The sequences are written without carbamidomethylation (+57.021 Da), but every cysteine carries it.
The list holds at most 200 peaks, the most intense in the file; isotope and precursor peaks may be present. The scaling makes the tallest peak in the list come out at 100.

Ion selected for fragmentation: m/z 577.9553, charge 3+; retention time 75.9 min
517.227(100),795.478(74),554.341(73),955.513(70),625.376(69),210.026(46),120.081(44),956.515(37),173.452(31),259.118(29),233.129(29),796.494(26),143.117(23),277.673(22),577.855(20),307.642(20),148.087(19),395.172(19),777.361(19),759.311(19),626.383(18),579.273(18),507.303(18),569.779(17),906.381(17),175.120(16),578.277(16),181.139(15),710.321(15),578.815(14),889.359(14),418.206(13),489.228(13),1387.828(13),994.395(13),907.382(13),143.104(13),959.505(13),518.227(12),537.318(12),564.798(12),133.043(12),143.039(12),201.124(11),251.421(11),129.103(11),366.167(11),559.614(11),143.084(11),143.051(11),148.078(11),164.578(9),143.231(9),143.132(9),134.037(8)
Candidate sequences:
1. HHNQPYCGIAPYIR(+6.02): confident, 99%
Modified residues: a heavy SILAC label on R14; Elemental formula: C71[13C]6H112N24O20S; Monoisotopic mass: 1730.8407 Da; Error: +2.0 ppm; Intensity explained: 48%; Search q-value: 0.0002; Organism: Homo sapiens; Measured neutral mass: 1730.844 Da; Stretches of unproven order: H1-Q4, P11-I13
Marked peaks: 181.139 y1 +R(+6.02), 554.341 y4 +PYI, 277.673 y4(2+), 625.376 y5 +A, 795.478 y7 +GI, 955.513 y8 +C, 517.227 b4, 259.118 b4(2+), 307.642 b5(2+) +P, 994.395 b8 +YCG, 537.318 y4-NH3, 489.228 a4, 133.043 imm. C(cam), 518.227 b4 M+1, 626.383 y5 M+1, 956.515 y8 M+1

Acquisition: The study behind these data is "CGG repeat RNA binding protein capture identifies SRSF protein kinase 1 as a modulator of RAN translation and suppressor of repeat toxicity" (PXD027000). Sampled organism(s): Homo sapiens. Sample details: strain: HEK293T; material: cells; extract: FLAG pull-down of PP7-tagged RNA. Digestion was done with trypsin. These are HCD spectra acquired on Orbitrap Fusion.